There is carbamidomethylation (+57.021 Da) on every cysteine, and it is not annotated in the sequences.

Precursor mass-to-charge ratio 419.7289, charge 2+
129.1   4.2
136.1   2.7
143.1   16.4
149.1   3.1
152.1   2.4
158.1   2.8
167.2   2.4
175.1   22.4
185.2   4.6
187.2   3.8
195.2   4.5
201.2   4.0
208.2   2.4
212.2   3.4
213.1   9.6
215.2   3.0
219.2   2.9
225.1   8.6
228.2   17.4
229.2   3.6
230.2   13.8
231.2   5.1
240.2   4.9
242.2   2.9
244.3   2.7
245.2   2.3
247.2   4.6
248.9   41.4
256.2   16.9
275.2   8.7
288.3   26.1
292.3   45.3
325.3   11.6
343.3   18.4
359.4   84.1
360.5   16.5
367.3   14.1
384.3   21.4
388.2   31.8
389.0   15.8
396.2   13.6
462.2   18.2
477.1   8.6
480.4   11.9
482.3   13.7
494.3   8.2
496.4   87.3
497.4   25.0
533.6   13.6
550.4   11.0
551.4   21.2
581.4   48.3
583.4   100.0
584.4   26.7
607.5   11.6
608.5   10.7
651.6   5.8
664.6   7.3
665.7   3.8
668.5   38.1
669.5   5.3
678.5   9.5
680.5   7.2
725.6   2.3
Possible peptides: {"[Formyl]-GGLSHALR": "85%"}
Mods: formylation on the N-terminus
Molecular formula: C35H59N13O11
Theoretical neutral mass: 837.4457 Da
Precursor error: -2.9 ppm
Matched intensity: 59%
Bonds covered: 6 of 7
Source protein: TBC1 domain family member 15 (TBC1D15, Q8TC07)
Protein positions: 345-352
Precursor neutral mass: 837.443 Da
Residues whose order the peaks leave open: G1-G2
Assignments:
b2+	143.1
y1-NH3+	158.1
y1+	175.1
a3+	228.2
y4++	248.9
b3+	256.2
y2+	288.3
y5++	292.3
b4-H2O+	325.3
b4+	343.3
y3+	359.4
y3+ isotope	360.5
b5+	480.4
y4+	496.4
y4+ isotope	497.4
b6+	551.4
y5+	583.4
y5+ isotope	584.4
y6-H2O+	678.5

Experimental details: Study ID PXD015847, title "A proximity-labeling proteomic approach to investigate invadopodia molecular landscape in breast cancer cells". The sample comes from Homo sapiens. Sample details: strain: MDA-MB-231; material: cells; extract: avidin pulldown of biotinylated proteins. The proteins underwent trypsin digestion. The instrument used was LTQ Orbitrap Velos. Fragment masses are of low resolution, good to about 0.5 m/z.